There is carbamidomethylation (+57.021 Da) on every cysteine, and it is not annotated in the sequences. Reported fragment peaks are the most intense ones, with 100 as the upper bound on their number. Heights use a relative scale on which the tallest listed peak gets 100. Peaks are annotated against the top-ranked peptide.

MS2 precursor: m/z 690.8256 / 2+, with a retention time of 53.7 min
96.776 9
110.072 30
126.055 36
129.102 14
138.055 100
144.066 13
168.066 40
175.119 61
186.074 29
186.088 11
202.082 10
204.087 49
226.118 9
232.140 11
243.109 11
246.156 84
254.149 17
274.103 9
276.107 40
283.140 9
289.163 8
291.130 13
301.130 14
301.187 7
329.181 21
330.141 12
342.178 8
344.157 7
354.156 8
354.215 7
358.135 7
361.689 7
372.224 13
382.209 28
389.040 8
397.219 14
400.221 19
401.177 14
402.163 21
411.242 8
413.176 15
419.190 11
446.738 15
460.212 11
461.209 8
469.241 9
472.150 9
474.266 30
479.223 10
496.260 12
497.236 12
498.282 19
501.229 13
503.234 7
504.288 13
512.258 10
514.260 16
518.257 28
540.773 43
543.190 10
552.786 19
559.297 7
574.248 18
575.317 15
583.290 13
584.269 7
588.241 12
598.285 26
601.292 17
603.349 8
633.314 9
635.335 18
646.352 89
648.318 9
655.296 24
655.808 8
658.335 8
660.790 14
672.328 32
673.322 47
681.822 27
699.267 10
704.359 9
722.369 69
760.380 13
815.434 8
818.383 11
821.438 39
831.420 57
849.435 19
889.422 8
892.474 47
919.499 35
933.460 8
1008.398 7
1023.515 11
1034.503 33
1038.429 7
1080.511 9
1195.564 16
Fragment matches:
- 175.119: y1 +R
- 411.242: y3 +HV
- 498.282: y4 +S
- 635.335: y5 +H
- 722.369: y6 +S
- 361.689: y6 2+
- 821.438: y7 +V
- 892.474: y8 +A
- 446.738: y8 2+
- 1023.515: y9 +M
- 512.258: y9 2+
- 540.773: y10 2+ +G
- 1195.564: y11 +N(deam)
- 598.285: y11 2+
- 186.088: b2 +AN
- 358.135: b4 +N(deam)G
- 704.359: y6-H2O
- 472.150: b5-NH3
- 543.190: b6-NH3
- 330.141: a4
- 681.822: precursor-H2O 2+
- 110.072: imm. H
Best candidate: ANN(deam)GMAVSHSHVR
Assignment confidence: 0.99
Competing matches: -
Formula: C55H89N21O19S
Calculated mass: 1379.6364 Da
Backbone bonds with an ion: 10 of 12

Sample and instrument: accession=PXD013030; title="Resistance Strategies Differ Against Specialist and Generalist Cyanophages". The sample: organism: Synechococcus; treatment: cyanophage infection. The digest was prepared with trypsin. The peptide ions were fragmented by HCD; the mass spectrometer was Q Exactive.